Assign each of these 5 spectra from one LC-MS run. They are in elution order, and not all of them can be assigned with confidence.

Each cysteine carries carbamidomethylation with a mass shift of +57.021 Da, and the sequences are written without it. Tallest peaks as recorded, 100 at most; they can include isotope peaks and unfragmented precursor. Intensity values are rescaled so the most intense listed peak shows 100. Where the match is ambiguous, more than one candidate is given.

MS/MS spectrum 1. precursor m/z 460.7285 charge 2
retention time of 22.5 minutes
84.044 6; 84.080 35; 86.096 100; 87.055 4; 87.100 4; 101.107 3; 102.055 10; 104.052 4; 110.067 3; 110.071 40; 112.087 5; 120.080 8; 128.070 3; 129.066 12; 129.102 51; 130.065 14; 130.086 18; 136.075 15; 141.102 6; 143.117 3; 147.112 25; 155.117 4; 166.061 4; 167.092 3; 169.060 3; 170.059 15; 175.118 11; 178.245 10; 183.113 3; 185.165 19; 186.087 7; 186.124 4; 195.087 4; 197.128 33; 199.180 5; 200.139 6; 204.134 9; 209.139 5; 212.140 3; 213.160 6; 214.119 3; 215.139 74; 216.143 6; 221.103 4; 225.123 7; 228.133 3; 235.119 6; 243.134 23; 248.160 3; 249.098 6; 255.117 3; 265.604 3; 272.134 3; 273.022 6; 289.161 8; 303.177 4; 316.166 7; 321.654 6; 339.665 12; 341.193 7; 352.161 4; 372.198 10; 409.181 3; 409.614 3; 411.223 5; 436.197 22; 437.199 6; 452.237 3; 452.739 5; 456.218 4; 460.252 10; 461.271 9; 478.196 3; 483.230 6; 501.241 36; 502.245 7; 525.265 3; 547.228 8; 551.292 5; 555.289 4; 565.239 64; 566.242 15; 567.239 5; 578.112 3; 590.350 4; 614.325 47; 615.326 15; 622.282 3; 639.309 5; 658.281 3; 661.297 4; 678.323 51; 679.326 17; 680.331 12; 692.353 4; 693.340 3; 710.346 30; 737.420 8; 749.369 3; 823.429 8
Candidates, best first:
- EIIEM[+15.9949]NR 0.85
Ion assignments:
* 175.118 = y1
* 289.161 = y2
* 436.197 = y3
* 565.239 = y4
* 678.323 = y5
* 339.665 = y5^2
* 243.134 = b2
* 272.134 = y2-NH3
* 372.198 = y3-CH4SO
* 501.241 = y4-CH4SO
* 547.228 = y4-H2O
* 614.325 = y5-CH4SO
* 661.297 = y5-NH3
* 225.123 = b2-H2O
* 102.055 = a1
* 215.139 = a2
* 84.044 = immonium E-H2O
* 86.096 = immonium L/I
* 87.055 = immonium N
* 104.052 = immonium M
* 112.087 = immonium R-NH3
* 87.100 = immonium L/I iso1
* 216.143 = a2 iso1
* 437.199 = y3 iso1
* 502.245 = y4-CH4SO iso1
* 566.242 = y4 iso1
* 615.326 = y5-CH4SO iso1
* 679.326 = y5 iso1
* 680.331 = y5 iso2

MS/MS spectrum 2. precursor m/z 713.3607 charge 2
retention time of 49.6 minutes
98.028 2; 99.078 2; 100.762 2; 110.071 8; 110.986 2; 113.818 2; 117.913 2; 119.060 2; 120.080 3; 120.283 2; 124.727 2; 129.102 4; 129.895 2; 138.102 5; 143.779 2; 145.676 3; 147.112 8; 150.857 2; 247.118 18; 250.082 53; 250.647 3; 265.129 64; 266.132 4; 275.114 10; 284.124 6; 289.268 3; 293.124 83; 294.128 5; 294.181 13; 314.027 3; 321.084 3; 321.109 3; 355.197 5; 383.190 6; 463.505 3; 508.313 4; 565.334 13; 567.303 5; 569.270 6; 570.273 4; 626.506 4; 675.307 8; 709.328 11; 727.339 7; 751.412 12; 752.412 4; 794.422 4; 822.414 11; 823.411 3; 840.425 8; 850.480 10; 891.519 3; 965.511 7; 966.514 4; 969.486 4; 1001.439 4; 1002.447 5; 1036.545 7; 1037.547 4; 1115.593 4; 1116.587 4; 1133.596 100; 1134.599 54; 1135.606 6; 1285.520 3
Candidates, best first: no reliable match

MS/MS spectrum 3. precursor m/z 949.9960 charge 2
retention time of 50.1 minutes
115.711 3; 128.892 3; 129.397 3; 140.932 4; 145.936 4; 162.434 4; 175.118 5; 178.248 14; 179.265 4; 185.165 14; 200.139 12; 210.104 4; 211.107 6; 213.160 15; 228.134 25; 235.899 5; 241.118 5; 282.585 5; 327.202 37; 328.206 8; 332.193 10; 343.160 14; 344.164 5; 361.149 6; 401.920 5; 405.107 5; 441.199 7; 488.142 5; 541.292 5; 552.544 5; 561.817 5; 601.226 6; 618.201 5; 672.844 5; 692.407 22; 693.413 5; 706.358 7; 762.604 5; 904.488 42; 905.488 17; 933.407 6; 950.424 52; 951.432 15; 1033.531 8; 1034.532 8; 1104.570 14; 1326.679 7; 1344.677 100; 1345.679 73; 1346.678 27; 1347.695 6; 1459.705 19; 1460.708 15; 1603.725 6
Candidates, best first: no reliable match

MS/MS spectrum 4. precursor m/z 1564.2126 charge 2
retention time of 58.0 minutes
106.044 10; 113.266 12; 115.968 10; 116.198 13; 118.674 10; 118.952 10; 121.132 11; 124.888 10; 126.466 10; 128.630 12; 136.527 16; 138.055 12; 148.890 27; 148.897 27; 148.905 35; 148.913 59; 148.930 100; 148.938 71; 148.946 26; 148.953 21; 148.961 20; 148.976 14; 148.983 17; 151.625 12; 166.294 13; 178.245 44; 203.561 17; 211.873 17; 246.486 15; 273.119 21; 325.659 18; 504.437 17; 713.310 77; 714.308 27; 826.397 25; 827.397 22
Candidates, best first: unknown

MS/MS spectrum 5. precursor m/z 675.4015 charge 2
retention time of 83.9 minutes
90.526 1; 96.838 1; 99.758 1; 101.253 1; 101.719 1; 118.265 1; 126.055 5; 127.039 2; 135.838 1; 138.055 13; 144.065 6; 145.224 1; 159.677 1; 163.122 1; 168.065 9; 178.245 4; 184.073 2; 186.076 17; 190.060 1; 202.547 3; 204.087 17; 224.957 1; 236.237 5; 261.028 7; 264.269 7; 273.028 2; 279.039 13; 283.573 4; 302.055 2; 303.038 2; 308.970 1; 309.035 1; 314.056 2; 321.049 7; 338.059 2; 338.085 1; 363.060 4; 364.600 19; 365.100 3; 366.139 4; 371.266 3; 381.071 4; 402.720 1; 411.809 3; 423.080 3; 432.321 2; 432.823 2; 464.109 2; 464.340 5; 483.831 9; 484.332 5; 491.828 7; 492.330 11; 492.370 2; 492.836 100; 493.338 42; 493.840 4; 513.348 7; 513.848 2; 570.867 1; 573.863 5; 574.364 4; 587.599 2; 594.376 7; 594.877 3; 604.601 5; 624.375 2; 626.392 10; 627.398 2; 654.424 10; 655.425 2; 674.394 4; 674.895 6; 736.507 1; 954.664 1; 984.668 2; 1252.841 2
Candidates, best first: not identified

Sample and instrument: The specimen is from Prevotella intermedia ATCC 25611 = DSM 20706. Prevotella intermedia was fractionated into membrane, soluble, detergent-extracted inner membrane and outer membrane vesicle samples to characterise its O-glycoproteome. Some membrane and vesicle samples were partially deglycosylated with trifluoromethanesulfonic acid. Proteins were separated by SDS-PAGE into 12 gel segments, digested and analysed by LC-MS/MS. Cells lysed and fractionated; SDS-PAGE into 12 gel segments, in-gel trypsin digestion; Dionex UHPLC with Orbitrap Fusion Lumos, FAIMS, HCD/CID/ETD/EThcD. Experimental condition: strain: ATCC 25611. The protease here was trypsin. Note that the instrument was Orbitrap Fusion Lumos.